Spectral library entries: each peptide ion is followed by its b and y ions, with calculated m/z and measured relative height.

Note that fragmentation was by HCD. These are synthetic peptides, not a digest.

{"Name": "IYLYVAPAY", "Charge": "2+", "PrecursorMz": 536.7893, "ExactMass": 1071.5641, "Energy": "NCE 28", "masses": [182.081, 253.118, 277.155, 350.171, 390.239, 421.208, 553.302, 652.370, 723.408, 796.424], "heights": [1.000, 0.124, 0.234, 0.714, 0.170, 0.338, 0.105, 0.135, 0.262, 0.045], "assignment": ["y1", "y2", "b2", "y3", "b3", "y4", "b4", "b5", "b6", "y7"]}

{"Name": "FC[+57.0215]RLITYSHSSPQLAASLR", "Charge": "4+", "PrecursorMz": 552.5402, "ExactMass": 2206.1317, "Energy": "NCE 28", "masses": [175.119, 259.158, 288.203, 315.700, 345.691, 375.235, 396.215, 422.541, 428.256, 446.272, 451.552, 464.207, 483.903, 517.309, 526.589, 564.284, 577.292, 589.792, 630.393, 633.308, 676.824, 687.362, 690.376, 725.351, 759.389, 789.380, 791.423, 845.922, 881.441, 954.487, 1041.519, 1178.578, 1352.642], "heights": [0.038, 0.018, 0.025, 0.017, 0.022, 0.223, 0.016, 0.011, 0.037, 0.668, 0.025, 0.014, 0.020, 0.643, 0.108, 0.031, 0.029, 0.026, 0.284, 0.050, 0.307, 0.012, 0.055, 0.079, 0.023, 1.000, 0.014, 0.193, 0.032, 0.023, 0.020, 0.012, 0.023], "assignment": ["y1", "y5 2+", "y2", "y6 2+", "b5 2+", "y3", "b6 2+", "b10 3+", "y8 2+", "y4", "b11 3+", "b3", "b12 3+", "y5", "b13 3+", "b14 3+", "b4", "b9 2+", "y6", "b10 2+", "b11 2+", "y18 3+", "b5", "b12 2+", "y14 2+", "b13 2+", "b6", "b14 2+", "b15 2+", "b7", "b8", "b9", "b11"]}

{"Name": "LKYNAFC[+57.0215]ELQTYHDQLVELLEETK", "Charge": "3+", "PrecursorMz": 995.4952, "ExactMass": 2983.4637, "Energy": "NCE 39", "masses": [147.113, 242.186, 248.160, 377.203, 405.250, 506.246, 590.330, 619.330, 727.380, 732.414, 737.398, 859.436, 861.456, 892.409, 956.438, 960.525, 1026.471, 1316.694, 1453.753], "heights": [0.670, 0.771, 1.000, 0.330, 0.521, 0.611, 0.100, 0.436, 0.071, 0.277, 0.099, 0.069, 0.270, 0.078, 0.179, 0.188, 0.116, 0.074, 0.109], "assignment": ["y1", "b2", "y2", "y3", "b3", "y4", "b5", "y5", "y12 2+", "y6", "b6", "y14 2+", "y7", "b14 2+", "b15 2+", "y8", "b8", "y11", "y12"]}

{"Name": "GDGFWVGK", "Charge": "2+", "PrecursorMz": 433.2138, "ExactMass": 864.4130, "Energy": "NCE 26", "masses": [147.113, 173.056, 204.134, 230.077, 245.145, 303.203, 318.679, 347.190, 377.146, 404.703, 489.282, 563.225, 636.350, 662.293, 693.372, 808.399], "heights": [0.110, 0.397, 0.778, 0.102, 0.018, 0.398, 0.045, 0.020, 0.029, 0.028, 1.000, 0.041, 0.190, 0.016, 0.890, 0.023], "assignment": ["y1", "b2", "y2", "b3", "y4 2+", "y3", "y5 2+", "y6 2+", "b4", "y7 2+", "y4", "b5", "y5", "b6", "y6", "y7"]}

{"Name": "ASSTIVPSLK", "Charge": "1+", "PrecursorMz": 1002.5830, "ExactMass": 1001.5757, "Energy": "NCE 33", "masses": [147.113, 159.076, 260.197, 347.156, 347.229, 444.282, 460.240, 543.350, 559.309, 656.434, 743.393], "heights": [0.029, 0.021, 0.085, 0.118, 0.080, 1.000, 0.136, 0.173, 0.036, 0.018, 0.010], "assignment": ["y1", "b2", "y2", "b4", "y3", "y4", "b5", "y5", "b6", "y6", "b8"]}

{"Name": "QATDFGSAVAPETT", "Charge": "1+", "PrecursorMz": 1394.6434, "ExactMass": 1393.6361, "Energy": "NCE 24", "masses": [416.178, 447.209, 518.246, 688.351, 707.299, 775.383, 778.337, 832.405, 877.405, 948.442, 1174.537, 1275.585], "heights": [0.037, 0.210, 0.209, 0.032, 0.061, 0.030, 0.209, 0.071, 0.523, 1.000, 0.062, 0.134], "assignment": ["b4", "y4", "y5", "y7", "b7", "y8", "b8", "y9", "b9", "b10", "b12", "b13"]}